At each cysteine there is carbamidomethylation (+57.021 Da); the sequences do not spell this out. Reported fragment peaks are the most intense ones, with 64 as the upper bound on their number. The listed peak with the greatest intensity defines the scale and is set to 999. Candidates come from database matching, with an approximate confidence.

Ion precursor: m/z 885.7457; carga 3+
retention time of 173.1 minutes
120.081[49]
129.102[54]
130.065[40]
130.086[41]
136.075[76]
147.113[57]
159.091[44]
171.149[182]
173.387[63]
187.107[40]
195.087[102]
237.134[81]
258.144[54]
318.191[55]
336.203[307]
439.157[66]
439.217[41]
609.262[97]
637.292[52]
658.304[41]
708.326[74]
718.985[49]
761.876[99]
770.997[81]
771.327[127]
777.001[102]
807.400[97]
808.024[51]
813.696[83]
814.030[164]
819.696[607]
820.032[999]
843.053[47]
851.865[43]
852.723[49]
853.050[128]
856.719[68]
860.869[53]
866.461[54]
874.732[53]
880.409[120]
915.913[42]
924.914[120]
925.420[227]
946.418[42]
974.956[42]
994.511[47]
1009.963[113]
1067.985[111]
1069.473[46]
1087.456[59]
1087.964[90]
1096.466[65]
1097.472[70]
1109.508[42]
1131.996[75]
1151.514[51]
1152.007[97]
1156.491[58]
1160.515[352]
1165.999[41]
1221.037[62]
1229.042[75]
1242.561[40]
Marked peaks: no ion series assigned
Leading candidate: none found

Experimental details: Sample details: organism: human gut microbiota; material: fecal microbes (stool). Digestion enzyme: trypsin. Instrument = Orbitrap Fusion; fragmentation = HCD.